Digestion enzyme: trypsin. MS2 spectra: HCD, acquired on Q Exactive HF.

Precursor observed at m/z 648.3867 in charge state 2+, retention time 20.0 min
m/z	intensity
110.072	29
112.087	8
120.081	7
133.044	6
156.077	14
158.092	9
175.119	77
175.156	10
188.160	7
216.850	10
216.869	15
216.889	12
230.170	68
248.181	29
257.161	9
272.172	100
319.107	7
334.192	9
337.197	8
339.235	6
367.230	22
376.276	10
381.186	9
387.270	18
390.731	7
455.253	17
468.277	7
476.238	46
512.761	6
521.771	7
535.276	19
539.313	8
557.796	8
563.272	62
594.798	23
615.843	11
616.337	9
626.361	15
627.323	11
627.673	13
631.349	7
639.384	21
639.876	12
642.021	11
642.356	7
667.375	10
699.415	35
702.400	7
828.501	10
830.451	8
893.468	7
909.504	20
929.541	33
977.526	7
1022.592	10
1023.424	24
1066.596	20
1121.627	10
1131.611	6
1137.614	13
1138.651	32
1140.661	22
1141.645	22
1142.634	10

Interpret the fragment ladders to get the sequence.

Precursor m/z 648.3867, charge 2+, neutral mass 1294.759 Da.

From a start of water plus a proton (19.018), the y ions read from the C-terminal end:
y1 175.119: +156.101 = R
y3 387.270: +212.151 = a gap consistent with L/I + V
y? 828.501: +441.231 = an unresolved gap
y? 929.541: +101.040 = T
Going from the last y ion to the whole peptide (MH+): 366.23 = H with the terminal +229.16

From the N-terminus, the b series, with one proton (1.007) as its origin:
b1 367.230: +366.223 = H with the terminal +229.16
b2 468.277: +101.047 = T
b3 539.313: +71.036 = A
b4 667.375: +128.062 = Q
b6 909.504: +242.129 = a gap consistent with E + L/I
b7 1022.592: +113.088 = L/I
The gap from the last b ion to the whole peptide (MH+, less water) is 255.16, which corresponds to a gap consistent with R + V

From b 1022.592, y 175.119 and the neutral mass: 99.06 = V

That gives [TMT6plex]-HTAQ[gap 242.129]LVR; these steps do not settle the rest. Read L as L or I.

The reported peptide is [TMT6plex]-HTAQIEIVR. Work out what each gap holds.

242.129 = IE (calculated 242.127)
Calculated mass 1294.756 Da; observed 1294.759 Da.

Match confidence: 99%
Matched peaks: [(110.072, "imm H"), (112.087, "imm R-NH3"), (158.092, "y1-NH3"), (175.119, "y1"), (230.170, "cleaved tag"), (257.161, "y2-NH3"), (334.192, "b4++"), (339.235, "a1"), (367.230, "b1"), (387.270, "y3"), (390.731, "b5++"), (455.253, "b6++"), (468.277, "b2"), (539.313, "b3"), (639.384, "precursor-H2O++"), (639.876, "precursor-NH3++"), (667.375, "b4"), (828.501, "y7"), (909.504, "b6"), (929.541, "y8"), (1022.592, "b7")]